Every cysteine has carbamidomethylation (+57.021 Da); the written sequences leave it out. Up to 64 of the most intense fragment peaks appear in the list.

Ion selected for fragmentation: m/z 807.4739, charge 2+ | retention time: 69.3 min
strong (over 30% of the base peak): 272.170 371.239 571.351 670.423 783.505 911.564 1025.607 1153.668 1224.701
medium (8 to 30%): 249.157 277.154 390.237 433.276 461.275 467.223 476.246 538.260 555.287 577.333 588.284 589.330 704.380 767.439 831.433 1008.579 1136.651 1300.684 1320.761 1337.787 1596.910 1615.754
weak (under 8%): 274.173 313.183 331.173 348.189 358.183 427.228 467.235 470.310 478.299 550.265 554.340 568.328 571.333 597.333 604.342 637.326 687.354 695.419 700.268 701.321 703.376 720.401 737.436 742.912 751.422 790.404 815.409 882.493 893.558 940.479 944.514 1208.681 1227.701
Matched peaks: y2+ 272.170; y3+ 371.239; y4+ 470.310; y5+ 571.351; y6+ 670.423; y7+ 783.505; y8+ 911.564; y9+ 1025.607; y10+ 1153.668; y10++ 577.333; y11+ 1224.701; y12+ 1337.787; b2+ 277.154; b3+ 390.237; b4+ 461.275; b5+ 589.330; b6+ 703.376; b7+ 831.433; b8+ 944.514; y8-H2O+ 893.558; y9-NH3+ 1008.579; y10-H2O++ 568.328; y11-NH3++ 604.342; y12-NH3+ 1320.761; a2+ 249.157; a4+ 433.276; int YLA 348.189; int LAQN 427.228; int YLAQ 476.246
Leading candidate: LYLAQNQIVTVVPR (prob. 99%)
Error: +2.0 ppm
Intensity explained: 76%
Bonds covered: 11 of 13
Measured neutral mass: 1612.933 Da
Order not shown by the fragments: L1-Y2, P13-R14

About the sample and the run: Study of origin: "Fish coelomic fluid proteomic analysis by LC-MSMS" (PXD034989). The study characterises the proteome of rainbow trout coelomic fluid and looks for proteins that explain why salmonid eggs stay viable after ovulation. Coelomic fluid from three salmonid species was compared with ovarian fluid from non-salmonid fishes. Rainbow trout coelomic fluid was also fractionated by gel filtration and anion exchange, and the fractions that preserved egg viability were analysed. Digested with trypsin. What were the spectra measured on? timsTOF Pro.